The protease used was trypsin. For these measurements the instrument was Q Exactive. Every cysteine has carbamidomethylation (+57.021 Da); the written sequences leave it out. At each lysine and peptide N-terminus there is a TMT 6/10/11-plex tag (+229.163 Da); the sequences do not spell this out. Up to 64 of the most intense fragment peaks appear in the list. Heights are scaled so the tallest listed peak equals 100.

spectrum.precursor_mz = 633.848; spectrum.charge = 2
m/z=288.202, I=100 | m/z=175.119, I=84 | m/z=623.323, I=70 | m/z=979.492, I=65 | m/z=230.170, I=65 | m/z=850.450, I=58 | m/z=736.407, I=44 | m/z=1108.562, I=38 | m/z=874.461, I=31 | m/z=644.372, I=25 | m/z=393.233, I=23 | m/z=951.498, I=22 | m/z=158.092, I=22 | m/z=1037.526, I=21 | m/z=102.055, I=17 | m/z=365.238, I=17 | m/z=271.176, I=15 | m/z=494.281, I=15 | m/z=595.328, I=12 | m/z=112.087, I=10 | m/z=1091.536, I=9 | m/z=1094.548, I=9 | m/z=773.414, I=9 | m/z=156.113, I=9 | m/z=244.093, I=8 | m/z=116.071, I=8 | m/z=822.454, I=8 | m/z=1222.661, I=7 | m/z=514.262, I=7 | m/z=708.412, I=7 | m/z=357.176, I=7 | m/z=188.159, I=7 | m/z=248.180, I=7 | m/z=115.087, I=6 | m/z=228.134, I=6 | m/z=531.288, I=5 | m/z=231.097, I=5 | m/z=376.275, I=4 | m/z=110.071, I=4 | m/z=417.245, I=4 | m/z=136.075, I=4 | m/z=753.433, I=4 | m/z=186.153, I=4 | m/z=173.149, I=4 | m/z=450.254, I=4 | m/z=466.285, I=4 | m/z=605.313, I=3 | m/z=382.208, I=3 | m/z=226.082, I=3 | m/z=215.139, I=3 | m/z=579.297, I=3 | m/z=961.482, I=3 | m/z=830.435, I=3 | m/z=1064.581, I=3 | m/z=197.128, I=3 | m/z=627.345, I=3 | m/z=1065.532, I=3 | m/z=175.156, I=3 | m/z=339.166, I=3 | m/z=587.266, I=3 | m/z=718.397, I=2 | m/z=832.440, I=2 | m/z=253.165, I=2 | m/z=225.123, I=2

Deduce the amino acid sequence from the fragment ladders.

The precursor m/z of 633.848 at charge 2+ translates to a neutral mass of 1265.681 Da.

y series (read from the C-terminus; start 19.018, water plus a proton):
y1 175.119: +156.101 = R
y2 288.202: +113.083 = L/I
y3 417.245: +129.043 = E
y4 531.288: +114.043 = N
y5 644.372: +113.084 = L/I
y6 773.414: +129.042 = E
y7 874.461: +101.047 = T
Step from the last y ion to MH+: 392.23 = Y with the terminal +229.16

b ladder as read from the N-terminus, with a proton (1.007) as the base:
b1 393.233: +392.226 = Y with the terminal +229.16
b2 494.281: +101.048 = T
b3 623.323: +129.042 = E
b4 736.407: +113.084 = L/I
b5 850.450: +114.043 = N
b6 979.492: +129.042 = E
MH+ less water exceeds the last b ion by 269.19, corresponding to a gap, perhaps L/I + R

Result: YTELNELR, 1265.682 Da (calculated). The masses do not tell L from I, so that choice is not read from the ladders.

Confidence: 99%
Peaks accounted for: 102.055 is imm E; 112.087 is imm R-NH3; 136.075 is imm Y; 158.092 is y1-NH3; 175.119 is y1; 226.082 is NE-H2O internal; 228.134 is LN internal; 230.170 is tag ion; 231.097 is TE internal; 244.093 is NE internal; 271.176 is y2-NH3; 288.202 is y2; 339.166 is ELN-H2O internal; 357.176 is ELN internal; 365.238 is a1; 393.233 is b1; 417.245 is y3; 466.285 is a2; 494.281 is b2; 514.262 is y4-NH3; 531.288 is y4; 595.328 is a3; 605.313 is b3-H2O; 623.323 is b3; 627.345 is y5-NH3; 644.372 is y5; 708.412 is a4; 718.397 is b4-H2O; 736.407 is b4; 773.414 is y6; 822.454 is a5; 832.440 is b5-H2O; 850.450 is b5; 874.461 is y7; 951.498 is a6; 961.482 is b6-H2O; 979.492 is b6